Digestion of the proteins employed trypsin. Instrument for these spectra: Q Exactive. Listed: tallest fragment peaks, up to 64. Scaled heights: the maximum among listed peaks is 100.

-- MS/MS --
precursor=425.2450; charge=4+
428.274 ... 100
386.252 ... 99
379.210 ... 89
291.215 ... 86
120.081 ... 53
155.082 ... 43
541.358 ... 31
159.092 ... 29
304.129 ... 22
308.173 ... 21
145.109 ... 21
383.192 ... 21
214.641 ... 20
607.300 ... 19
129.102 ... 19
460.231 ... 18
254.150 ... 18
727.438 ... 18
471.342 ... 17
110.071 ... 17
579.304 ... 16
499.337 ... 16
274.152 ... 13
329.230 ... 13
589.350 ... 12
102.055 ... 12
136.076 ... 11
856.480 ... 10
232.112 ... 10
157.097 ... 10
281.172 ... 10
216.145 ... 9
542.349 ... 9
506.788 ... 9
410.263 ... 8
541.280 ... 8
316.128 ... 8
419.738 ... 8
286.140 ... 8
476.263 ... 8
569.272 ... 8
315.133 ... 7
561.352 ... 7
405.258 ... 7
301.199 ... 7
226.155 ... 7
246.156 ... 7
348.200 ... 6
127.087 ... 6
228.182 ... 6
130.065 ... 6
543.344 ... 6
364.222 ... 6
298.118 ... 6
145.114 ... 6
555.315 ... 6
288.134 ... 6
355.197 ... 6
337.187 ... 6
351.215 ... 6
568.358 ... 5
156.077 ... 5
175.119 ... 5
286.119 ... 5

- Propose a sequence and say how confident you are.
  [+144.1021]-YAPLPGVEWIHK[+144.1021] (confidence 99%)

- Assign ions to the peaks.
  291.215: y(1)
428.274: y(2)
214.641: y(2)^2
541.358: y(3)
727.438: y(4)
364.222: y(4)^2
856.480: y(5)
506.788: y(7)^2
555.315: y(8)^2
308.173: b(1)
379.210: b(2)
476.263: b(3)
589.350: b(4)
410.263: y(2)-H2O
419.738: y(5)-H2O^2
351.215: a(2)
561.352: a(4)
127.087: int(PG-CO)
129.102: int(GV-CO)
155.082: int(PG)
157.097: int(GV)
254.150: int(PGV)
286.140: int(GVE)
288.134: int(EW-CO)
298.118: int(EW-H2O)
316.128: int(EW)
383.192: int(PGVE)
569.272: int(PGVEW)
102.055: E immonium
110.071: H immonium
136.076: Y immonium
159.092: W immonium
145.109: tag ion

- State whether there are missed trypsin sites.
  It has none.